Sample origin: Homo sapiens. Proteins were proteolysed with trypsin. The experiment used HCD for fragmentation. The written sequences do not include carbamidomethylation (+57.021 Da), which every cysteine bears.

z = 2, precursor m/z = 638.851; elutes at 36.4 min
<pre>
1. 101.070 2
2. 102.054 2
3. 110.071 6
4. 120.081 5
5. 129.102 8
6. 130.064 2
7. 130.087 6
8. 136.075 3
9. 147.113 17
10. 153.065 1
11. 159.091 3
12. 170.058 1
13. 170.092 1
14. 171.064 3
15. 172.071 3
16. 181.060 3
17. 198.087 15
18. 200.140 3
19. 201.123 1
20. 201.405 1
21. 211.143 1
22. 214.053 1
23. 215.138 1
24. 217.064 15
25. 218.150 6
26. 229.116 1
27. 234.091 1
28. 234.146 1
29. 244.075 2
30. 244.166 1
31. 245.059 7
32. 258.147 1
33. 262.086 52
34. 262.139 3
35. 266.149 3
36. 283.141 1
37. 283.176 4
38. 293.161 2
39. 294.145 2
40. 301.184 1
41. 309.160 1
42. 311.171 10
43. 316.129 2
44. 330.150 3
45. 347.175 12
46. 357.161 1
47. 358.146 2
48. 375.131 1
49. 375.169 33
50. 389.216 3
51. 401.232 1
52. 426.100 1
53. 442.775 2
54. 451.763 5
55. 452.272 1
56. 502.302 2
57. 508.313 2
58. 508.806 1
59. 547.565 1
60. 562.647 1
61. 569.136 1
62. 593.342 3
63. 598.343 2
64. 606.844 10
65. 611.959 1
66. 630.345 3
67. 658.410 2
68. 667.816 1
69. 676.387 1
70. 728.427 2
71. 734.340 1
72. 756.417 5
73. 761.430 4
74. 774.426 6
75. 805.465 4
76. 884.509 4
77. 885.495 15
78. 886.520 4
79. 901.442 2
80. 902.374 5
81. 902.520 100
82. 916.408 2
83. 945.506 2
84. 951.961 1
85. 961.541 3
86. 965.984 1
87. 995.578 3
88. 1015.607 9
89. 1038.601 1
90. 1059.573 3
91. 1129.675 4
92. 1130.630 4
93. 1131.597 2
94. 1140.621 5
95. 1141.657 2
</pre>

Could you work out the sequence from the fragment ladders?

From precursor m/z 638.851 and charge 2+, the neutral mass comes to 1275.687 Da.

y ions: C-terminus first, starting mass water plus a proton (19.018):
y1 147.113: +128.095 = K
y2 218.150: +71.037 = A
y4 389.216: +171.066 = possibly G + N (order not shown)
y5 502.302: +113.086 = L/I
y7 805.465: +303.163 = possibly F + R (order not shown)
y8 902.520: +97.055 = P
y9 1015.607: +113.087 = L/I
From the last y ion up to MH+: 261.09 = possibly C(+57.02) + T, or M(+15.99) + N (order not shown)

With a proton (1.007) as the starting point, the b ladder from the N-terminus reads:
b2 262.086: +261.079 = possibly C(+57.02) + T, or M(+15.99) + N (order not shown)
b3 375.169: +113.083 = L/I
b ion 945.506: +570.337 = residues not identified by this step
Delta (MH+ - H2O - last b): 313.18 = residues not identified by this step

Joining the ladders at b 945.506 and y 389.216: 57.02 = G
Joining the ladders at b 945.506 and y 218.150: 114.05 = N

The steps fix <gap 261.079>LP<gap 303.163>LGNAK, where a mass stands for residues that they leave open. Read L as L or I.

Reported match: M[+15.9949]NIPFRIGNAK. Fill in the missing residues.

261.079 Da is M[+15.9949]N, whose residues add up to 261.078.
303.163 Da is FR, whose residues add up to 303.170.
The peptide's calculated mass is 1275.676 Da.

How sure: probable
Explained peaks:
120.081: immonium F
129.102: y1-H2O
130.087: y1-NH3
147.113: y1
172.071: int GN
198.087: b2-CH4SO
200.140: y2-H2O
201.123: y2-NH3
211.143: int IP
218.150: y2
234.091: a2
244.075: b2-H2O
245.059: b2-NH3
262.086: b2
311.171: b3-CH4SO
347.175: a3
357.161: b3-H2O
358.146: b3-NH3
375.169: b3
389.216: y4
401.232: int PFR
451.763: y8^2
502.302: y5
508.313: y9^2
606.844: precursor-CH4SO^2
805.465: y7
885.495: y8-NH3
902.520: y8
945.506: b8
1015.607: y9